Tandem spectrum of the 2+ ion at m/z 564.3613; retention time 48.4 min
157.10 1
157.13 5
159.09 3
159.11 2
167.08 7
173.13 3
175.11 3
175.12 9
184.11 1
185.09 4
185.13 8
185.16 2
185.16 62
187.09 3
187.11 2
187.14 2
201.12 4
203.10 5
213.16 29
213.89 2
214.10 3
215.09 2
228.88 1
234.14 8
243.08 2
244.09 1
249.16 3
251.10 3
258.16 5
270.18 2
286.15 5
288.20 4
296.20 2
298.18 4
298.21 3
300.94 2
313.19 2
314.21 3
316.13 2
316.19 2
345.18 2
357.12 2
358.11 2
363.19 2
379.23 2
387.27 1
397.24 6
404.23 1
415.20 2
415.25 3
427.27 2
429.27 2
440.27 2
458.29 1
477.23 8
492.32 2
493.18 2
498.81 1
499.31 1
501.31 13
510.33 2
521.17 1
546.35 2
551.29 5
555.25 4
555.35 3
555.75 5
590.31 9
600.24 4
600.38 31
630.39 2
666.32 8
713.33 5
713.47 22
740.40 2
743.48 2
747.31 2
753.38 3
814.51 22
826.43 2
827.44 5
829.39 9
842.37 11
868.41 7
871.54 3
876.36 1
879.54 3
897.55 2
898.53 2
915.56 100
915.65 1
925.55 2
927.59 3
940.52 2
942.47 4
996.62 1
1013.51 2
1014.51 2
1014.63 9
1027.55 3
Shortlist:
- IVTTLVNVLR [99%]
Precursor error: +0.6 ppm; Cleavages seen: 9 of 9; Neutral mass: 1126.708 Da
Explained peaks: int VT-CO (173.13), int TT-CO (175.11), y1 (175.12), int TT-H2O (185.09), a2 (185.16), int VT (201.12), int TT (203.10), b2 (213.16), y2 (288.20), b3-H2O (296.20), int TTL-H2O (298.18), int VNV (313.19), b3 (314.21), int TTL (316.19), y3 (387.27), b4-H2O (397.24), b4 (415.25), y8++ (458.29), y9-H2O++ (498.81), y9-H2O++ iso1 (499.31), y4 (501.31), b5-H2O (510.33), p-H2O++ (555.35), y5 (600.38), y6 (713.47), y7 (814.51), y8-H2O (897.55), y8-NH3 (898.53), y8 (915.56), y9-H2O (996.62), y9 (1014.63)

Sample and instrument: Sample details: organism: Botrytis cinerea; strain: B05.10; material: mycelium; genotype: wild type; medium: YEPD; extract: anti-lactyllysine enriched tryptic peptides. Protease used: trypsin. Peptides were fragmented with HCD and the spectra were recorded on Q Exactive HF.